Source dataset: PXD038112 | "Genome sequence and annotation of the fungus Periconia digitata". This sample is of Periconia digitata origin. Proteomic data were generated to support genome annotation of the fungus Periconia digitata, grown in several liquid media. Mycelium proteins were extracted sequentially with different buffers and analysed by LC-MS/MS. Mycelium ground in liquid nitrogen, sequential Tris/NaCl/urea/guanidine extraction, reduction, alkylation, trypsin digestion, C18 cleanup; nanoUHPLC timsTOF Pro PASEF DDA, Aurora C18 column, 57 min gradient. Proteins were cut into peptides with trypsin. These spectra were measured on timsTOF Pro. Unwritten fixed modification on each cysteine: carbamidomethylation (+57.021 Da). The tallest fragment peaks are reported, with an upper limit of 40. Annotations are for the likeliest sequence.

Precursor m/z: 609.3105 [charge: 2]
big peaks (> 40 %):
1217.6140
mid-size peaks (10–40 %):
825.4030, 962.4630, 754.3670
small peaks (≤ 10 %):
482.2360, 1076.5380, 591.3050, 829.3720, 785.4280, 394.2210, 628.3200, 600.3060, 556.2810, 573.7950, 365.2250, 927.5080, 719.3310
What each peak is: 573.80 [y10++], 591.31 [y5], 600.31 [p-H2O++], 754.37 [y6], 825.40 [y7], 829.37 [b8], 962.46 [y8], 1217.61 [p]
Top hit: AALHAYSDTLR
Confidence: 99%
Molecular formula: C53H84N16O17; Intensity explained: 89%; Backbone bonds with an ion: 6 of 10; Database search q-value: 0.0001; Protein: NAD(P)-binding protein (PDIGIT_LOCUS1221, A0A9W4U4G0); Protein positions: 155-165; Species: Periconia digitata; Residues whose order the peaks leave open: A2-L3, S7-D8, T9-R11